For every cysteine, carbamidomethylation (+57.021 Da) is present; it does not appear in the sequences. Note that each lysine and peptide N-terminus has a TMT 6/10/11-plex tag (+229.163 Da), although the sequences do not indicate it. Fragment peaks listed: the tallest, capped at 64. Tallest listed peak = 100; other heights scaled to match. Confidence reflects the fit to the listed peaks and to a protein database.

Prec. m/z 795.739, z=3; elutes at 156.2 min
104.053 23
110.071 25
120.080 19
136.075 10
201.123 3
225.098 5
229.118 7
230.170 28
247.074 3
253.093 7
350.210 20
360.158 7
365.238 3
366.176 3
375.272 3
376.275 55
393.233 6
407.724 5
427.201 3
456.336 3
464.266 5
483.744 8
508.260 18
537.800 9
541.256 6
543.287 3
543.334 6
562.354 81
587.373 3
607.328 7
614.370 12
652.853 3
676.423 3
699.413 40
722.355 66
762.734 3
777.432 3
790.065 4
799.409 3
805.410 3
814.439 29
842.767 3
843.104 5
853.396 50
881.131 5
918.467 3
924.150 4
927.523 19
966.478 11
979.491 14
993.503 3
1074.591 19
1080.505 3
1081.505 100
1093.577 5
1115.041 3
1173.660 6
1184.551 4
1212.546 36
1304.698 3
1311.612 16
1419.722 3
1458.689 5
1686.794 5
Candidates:
  YDVDMLDMVFLDHWK - 0.99
Chemical formula: C105[13C]8H167N21[15N]2O29S2
Monoisotopic mass: 2384.1951 Da
Intensity explained: 88%
From protein: catechol O-methyltransferase (COMT, A0ABI7ZGY3)
Neutral mass: 2384.195 Da
Order taken from the database: none
Peak labels: 104.053 [Imm-M] | 110.071 [Imm-H] | 120.080 [Imm-F] | 136.075 [Imm-Y] | 201.123 [internal-LD-CO] | 225.098 [internal-DH-CO] | 229.118 [internal-LD] | 230.170 [whole tag] | 247.074 [internal-DM] | 253.093 [internal-DH] | 350.210 [y3 2+] | 360.158 [internal-DML] | 365.238 [a1] | 366.176 [internal-LDH] | 376.275 [y1] | 393.233 [b1] | 407.724 [y4 2+] | 464.266 [y5 2+] | 508.260 [b2] | 537.800 [y6 2+] | 562.354 [y2] | 607.328 [b3] | 652.853 [y8 2+] | 699.413 [y3] | 722.355 [b4] | 790.065 [prec-NH3 3+] | 814.439 [y4] | 853.396 [b5] | 927.523 [y5] | 966.478 [b6] | 1074.591 [y6] | 1081.505 [b7] | 1173.660 [y7] | 1184.551 [a8] | 1212.546 [b8] | 1304.698 [y8] | 1311.612 [b9] | 1419.722 [y9] | 1458.689 [b10] | 1686.794 [b12]

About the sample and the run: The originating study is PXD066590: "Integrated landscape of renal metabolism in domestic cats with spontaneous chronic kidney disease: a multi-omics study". Sample organism: Felis catus. The sample: material: kidney medulla. Enzyme: trypsin. The mass spectrometer was Orbitrap Fusion Lumos.